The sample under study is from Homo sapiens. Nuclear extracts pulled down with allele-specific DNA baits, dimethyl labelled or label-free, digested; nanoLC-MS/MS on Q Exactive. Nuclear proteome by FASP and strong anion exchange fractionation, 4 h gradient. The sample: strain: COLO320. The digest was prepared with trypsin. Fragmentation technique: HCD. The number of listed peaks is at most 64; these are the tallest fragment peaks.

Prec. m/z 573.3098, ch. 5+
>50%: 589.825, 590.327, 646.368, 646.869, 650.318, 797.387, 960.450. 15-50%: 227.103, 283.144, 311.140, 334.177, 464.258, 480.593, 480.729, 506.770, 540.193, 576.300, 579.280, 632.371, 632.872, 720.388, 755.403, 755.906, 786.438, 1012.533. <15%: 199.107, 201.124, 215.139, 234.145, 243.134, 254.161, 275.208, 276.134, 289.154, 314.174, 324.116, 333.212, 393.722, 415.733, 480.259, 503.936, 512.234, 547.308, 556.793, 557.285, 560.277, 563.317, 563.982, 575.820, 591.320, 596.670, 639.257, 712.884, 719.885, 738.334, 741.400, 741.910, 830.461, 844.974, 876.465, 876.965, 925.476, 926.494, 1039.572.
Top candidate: PRPPRPEPPPGLM(ox)ALEVPEPLGEDKK
Certainty: probable, 90%
Modified residues: oxidation on M13; Precursor error: +0.6 ppm; Taxon: Homo sapiens; Observed mass: 2861.513 Da
Peak labels:
254.161  b(2)
275.208  y(2)
393.722  y(7)^2+
415.733  b(7)^2+
464.258  b(8)^2+
480.259  b(13)^3+
480.593  b(13)^3+ isotope
503.936  b(14)^3+
506.770  y(9)^2+
512.234  int(PLGED)
576.300  y(5)
589.825  b(11)^2+
590.327  b(11)^2+ isotope
646.368  b(12)^2+
646.869  b(12)^2+ isotope
712.884  y(13)^2+
719.885  b(13)^2+
720.388  b(13)^2+ isotope
755.403  b(14)^2+
755.906  b(14)^2+ isotope
786.438  y(7)
830.461  b(7)
876.465  b(16)^2+
876.965  b(16)^2+ isotope
1012.533  y(9)